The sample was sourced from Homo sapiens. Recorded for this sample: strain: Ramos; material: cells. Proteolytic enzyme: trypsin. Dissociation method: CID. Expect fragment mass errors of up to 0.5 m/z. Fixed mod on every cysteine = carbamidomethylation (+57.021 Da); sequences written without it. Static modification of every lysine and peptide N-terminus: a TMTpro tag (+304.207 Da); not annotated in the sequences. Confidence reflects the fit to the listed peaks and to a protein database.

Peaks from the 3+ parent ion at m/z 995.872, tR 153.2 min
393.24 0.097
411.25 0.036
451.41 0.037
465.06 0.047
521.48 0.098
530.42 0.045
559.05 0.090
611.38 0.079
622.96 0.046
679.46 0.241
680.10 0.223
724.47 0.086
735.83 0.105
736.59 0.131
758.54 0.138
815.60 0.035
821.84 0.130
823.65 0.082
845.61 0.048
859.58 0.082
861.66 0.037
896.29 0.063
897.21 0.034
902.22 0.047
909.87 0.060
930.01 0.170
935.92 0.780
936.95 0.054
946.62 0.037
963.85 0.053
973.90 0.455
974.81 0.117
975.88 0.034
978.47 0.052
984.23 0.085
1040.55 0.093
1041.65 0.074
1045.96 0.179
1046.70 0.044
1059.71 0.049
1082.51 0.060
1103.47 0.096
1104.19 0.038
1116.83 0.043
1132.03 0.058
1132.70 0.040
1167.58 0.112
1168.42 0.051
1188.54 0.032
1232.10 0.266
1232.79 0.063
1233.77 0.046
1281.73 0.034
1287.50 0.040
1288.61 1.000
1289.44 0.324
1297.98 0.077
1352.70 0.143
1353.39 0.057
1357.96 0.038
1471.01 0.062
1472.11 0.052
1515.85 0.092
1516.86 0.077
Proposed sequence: VAQEITIGQLIPHLQGSDQEIQTY
Match probability: 99%
Alternatives: nothing close
PTMs: only the fixed ones | Explained intensity: 60% | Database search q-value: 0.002 | Protein: Engulfment and cell motility protein 1 (ELMO1, Q92556) | Protein positions: 219-242 | Organism: Homo sapiens | Measured neutral mass: 2984.594 Da | Specificity: one end was not made by the enzyme
Assigned peaks:
- 393.24: y3-H2O
- 411.25: y3
- 559.05: b8²⁺
- 679.46: b10²⁺
- 758.54: y13²⁺
- 845.61: b5
- 896.29: y7
- 897.21: y7 isotope
- 935.92: y16²⁺
- 946.62: b6
- 973.90: b15²⁺
- 1040.55: y9
- 1045.96: b17²⁺
- 1059.71: b7
- 1103.47: b18²⁺
- 1116.83: b8
- 1167.58: b19²⁺
- 1232.10: b20²⁺
- 1281.73: y11
- 1288.61: b21²⁺
- 1352.70: b22²⁺
- 1357.96: b10
- 1471.01: b11
- 1472.11: b11 isotope
- 1515.85: y13
- 1516.86: y13 isotope